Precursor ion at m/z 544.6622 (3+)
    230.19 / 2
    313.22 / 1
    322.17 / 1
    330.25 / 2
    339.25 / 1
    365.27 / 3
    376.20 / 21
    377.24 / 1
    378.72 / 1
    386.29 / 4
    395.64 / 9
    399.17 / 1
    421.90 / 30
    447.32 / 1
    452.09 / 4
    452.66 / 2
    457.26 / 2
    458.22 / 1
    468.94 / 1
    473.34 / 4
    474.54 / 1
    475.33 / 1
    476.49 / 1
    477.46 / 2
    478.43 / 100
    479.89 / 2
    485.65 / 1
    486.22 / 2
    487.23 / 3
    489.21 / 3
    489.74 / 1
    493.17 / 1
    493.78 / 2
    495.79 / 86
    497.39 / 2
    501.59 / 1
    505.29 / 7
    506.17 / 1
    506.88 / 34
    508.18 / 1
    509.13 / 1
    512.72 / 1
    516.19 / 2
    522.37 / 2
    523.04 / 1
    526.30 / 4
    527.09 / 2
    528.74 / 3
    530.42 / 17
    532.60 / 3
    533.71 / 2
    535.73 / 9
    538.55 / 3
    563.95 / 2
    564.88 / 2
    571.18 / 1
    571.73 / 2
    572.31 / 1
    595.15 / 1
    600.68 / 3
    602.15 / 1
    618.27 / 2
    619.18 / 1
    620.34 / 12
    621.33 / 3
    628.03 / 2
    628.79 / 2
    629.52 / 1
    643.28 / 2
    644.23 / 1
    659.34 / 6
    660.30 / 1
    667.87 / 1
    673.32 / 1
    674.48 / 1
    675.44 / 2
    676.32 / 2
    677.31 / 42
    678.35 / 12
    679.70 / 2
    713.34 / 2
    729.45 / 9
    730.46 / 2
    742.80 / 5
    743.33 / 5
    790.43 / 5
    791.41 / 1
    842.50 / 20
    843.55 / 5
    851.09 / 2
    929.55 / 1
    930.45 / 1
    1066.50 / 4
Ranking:
1. [+229.1629]-ALESVLLGDK[+229.1629]E - almost certain, 99%
PTMs: a TMT 6/10/11-plex tag on the N-terminus and a TMT 6/10/11-plex tag on K10; Elemental formula: C67[13C]8H128N14[15N]2O23; Monoisotopic mass: 1630.9547 Da; Precursor error: +6.1 ppm; Precursor neutral mass: 1630.965 Da
Ion assignments:
365.27 b5^2
386.29 a2
395.64 y5^2
421.90 b6^2
478.43 b7^2
487.23 y2-H2O
505.29 y2
506.17 y2 13C
506.88 b8^2
620.34 y3
621.33 y3 13C
659.34 y4-H2O
660.30 y4-H2O 13C
677.31 y4
678.35 y4 13C
729.45 b5
730.46 b5 13C
790.43 y5
791.41 y5 13C
842.50 b6
843.55 b6 13C

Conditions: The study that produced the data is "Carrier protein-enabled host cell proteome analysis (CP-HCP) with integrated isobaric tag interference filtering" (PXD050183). Organism: Escherichia coli. Sample details: strain: DH5-alpha; material: cell lysate digest; medium: LB broth. The digestion used trypsin. Precursors were fragmented using CID; instrument: Orbitrap Fusion. Fragments were measured at unit resolution, so match them within 0.5 m/z.